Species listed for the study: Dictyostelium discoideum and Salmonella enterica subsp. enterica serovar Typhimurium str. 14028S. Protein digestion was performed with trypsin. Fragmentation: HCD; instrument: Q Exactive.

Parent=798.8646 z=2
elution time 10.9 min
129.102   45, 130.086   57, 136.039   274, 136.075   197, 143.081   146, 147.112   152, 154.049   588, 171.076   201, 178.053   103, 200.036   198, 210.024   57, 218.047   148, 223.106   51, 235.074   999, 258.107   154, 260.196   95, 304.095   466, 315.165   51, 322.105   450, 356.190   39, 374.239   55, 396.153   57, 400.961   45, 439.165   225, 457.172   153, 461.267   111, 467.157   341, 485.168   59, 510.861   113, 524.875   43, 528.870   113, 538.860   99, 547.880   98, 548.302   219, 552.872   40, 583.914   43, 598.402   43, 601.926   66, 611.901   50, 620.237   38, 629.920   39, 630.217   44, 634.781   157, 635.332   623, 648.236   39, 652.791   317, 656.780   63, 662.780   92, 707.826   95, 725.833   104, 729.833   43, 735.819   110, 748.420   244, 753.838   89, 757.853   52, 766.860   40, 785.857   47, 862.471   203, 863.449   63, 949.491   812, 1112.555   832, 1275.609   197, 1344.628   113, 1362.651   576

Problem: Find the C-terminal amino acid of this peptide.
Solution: Lysine [K].

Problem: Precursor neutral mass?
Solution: That works out to 1595.715 Da: (m/z − 1.00728) × 2.

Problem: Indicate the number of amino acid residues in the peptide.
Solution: It contains 14 residues.

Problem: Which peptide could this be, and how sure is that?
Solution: SM[Oxidation]SYYSNLSSSNIK (0.99)

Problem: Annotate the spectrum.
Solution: 129.102 = y(1)-H2O | 130.086 = y(1)-NH3 | 136.075 = immonium Y | 147.112 = y(1) | 171.076 = b(2)-CH4SO | 235.074 = b(2) | 258.107 = b(3)-CH4SO | 260.196 = y(2) | 304.095 = b(3)-H2O | 315.165 = int. SNL | 322.105 = b(3) | 374.239 = y(3) | 457.172 = a(4) | 461.267 = y(4) | 467.157 = b(4)-H2O | 485.168 = b(4) | 548.302 = y(5) | 620.237 = a(5) | 630.217 = b(5)-H2O | 635.332 = y(6) | 648.236 = b(5) | 748.420 = y(7) | 766.860 = p-CH4SO^2+ | 949.491 = y(9) | 1112.555 = y(10) | 1275.609 = y(11) | 1344.628 = y(12)-H2O | 1362.651 = y(12)

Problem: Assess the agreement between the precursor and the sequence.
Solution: A theoretical m/z of 798.8641 puts the error at +0.6 ppm.

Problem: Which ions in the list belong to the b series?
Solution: b2, b3, b4 and b5.